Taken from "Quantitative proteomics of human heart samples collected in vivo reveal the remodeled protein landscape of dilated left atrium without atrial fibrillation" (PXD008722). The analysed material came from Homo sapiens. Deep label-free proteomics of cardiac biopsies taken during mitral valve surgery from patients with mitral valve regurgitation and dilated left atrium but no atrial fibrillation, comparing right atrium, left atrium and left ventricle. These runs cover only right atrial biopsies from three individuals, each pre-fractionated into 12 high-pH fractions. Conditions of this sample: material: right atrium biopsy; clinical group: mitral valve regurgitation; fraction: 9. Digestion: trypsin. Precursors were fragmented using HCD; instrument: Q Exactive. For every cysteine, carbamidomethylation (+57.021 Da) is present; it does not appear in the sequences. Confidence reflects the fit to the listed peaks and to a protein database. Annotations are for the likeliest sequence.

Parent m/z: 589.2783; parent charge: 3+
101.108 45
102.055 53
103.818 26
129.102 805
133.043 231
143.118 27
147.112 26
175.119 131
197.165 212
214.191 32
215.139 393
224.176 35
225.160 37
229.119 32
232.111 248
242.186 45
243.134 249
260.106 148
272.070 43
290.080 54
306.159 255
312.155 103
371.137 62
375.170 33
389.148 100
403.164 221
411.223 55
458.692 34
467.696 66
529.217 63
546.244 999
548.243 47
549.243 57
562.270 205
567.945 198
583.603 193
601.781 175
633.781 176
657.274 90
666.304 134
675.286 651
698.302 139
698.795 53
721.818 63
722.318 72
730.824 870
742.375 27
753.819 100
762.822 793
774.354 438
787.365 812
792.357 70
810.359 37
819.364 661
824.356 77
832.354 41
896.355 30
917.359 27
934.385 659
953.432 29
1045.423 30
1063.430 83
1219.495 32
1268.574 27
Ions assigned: {"y1": 175.119, "y2": 306.159, "y4": 549.243, "y7": 896.355, "y10^2+": 633.781, "y11^2+": 698.302, "y12^2+": 762.822, "y13^2+": 819.364, "b2": 242.186, "y7-64": 832.354, "y10-64^2+": 601.781, "y11-64^2+": 666.304, "y12-64^2+": 730.824, "y12-18^2+": 753.819, "y13-64^2+": 787.365, "y13-18^2+": 810.359, "b2-18": 224.176, "b2-17": 225.160, "b12-17^2+": 722.318, "a1": 101.108, "a2": 214.191, "precursor-64^3+": 567.945, "precursor-17^3+": 583.603, "imm. E": 102.055}
Candidate sequences:
  KIEEVRDAM(ox)ENEMR | 99%
PTMs: oxidation on M9 | Molecular formula: C70H120N22O27S2 | Theoretical neutral mass: 1764.8135 Da | Mass error: -0.2 ppm | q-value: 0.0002 | From protein: MICOS complex subunit MIC60 (IMMT, Q16891) | Position in protein: 467-480 | Protein's organism: Homo sapiens | Order taken from the database: V5-D7, A8-E10, N11-E12
Looks chimeric with: LECVEPNCR, charge 2, m/z 588.76; its peaks: b2 243.134, b3 403.164, y4 546.244, y5 675.286, y6 774.354, y7 934.385, y8 1063.430